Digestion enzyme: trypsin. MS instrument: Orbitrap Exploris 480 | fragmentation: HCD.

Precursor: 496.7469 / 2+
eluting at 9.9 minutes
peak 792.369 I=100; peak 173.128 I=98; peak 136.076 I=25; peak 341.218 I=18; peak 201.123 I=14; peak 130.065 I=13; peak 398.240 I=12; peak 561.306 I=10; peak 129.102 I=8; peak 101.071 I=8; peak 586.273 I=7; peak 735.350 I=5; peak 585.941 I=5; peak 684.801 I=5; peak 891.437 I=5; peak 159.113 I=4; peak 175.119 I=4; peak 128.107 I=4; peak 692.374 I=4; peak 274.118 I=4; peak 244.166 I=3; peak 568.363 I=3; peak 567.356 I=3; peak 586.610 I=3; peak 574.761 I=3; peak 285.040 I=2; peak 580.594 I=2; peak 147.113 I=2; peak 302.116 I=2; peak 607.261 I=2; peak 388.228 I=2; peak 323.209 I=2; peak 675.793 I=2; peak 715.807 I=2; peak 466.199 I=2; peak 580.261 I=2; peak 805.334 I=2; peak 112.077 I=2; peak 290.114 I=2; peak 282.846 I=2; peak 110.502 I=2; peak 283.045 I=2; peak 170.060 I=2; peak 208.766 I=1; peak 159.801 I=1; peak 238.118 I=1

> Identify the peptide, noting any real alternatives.
TVGC(pam)YGPPK
Conf.: 90%

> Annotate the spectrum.
147.11 y1, 244.17 y2, 341.22 y3, 398.24 y4, 561.31 y5, 735.35 y6, 792.37 y7, 891.44 y8, 201.12 b2, 129.10 y1-H2O, 323.21 y3-H2O, 173.13 a2, 136.08 imm. Y

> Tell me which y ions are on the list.
y1, y2, y3, y4, y5, y6, y7 and y8.

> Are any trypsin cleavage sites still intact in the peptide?
It has none.

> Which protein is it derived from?
Trimethylamine methyltransferase (CPZ25_013865, A0A4P9C9U6), residues 93 to 101.

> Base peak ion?
That's y7 at m/z 792.369, in other words the last 7 residues (GCYGPPK), charge 1+.